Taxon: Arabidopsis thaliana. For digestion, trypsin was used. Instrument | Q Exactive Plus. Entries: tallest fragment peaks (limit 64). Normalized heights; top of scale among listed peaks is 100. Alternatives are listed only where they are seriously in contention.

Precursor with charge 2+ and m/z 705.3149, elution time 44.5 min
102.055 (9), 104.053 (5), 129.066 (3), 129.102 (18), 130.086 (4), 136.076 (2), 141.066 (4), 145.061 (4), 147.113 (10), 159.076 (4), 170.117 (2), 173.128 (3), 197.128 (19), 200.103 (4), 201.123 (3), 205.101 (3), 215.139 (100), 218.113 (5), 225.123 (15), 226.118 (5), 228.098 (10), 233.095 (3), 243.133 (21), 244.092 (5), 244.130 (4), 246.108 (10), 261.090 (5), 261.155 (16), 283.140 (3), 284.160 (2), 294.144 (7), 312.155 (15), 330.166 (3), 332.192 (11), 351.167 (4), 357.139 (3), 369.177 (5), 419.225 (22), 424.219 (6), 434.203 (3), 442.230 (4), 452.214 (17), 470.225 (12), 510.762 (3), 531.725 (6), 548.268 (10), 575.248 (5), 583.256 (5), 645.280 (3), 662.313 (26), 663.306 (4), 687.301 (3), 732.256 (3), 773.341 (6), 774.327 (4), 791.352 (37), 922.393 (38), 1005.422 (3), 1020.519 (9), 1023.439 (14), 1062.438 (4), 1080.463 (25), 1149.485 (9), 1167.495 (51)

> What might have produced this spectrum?
ELSGTMENESANK - high

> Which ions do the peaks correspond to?
147.113 y1
261.155 y2
332.192 y3
419.225 y4
548.268 y5
662.313 y6
791.352 y7
922.393 y8
1023.439 y9
1080.463 y10
1167.495 y11
243.133 b2
330.166 b3
129.102 y1-H2O
130.086 y1-NH3
244.130 y2-NH3
645.280 y6-NH3
773.341 y7-H2O
774.327 y7-NH3
1005.422 y9-H2O
531.725 y10-H2O++
575.248 y11-H2O++
225.123 b2-H2O
312.155 b3-H2O
369.177 b4-H2O
470.225 b5-H2O
102.055 a1
215.139 a2
141.066 internal GT-H2O
145.061 internal SG
159.076 internal GT
173.128 internal LS-CO
201.123 internal LS
205.101 internal TM-CO
228.098 internal SGT-H2O
233.095 internal TM
244.092 internal EN
246.108 internal SGT
261.090 internal ME
104.053 immonium M

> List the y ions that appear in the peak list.
y1, y2, y3, y4, y5, y6, y7, y8, y9, y10 and y11.

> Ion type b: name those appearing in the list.
b2 and b3.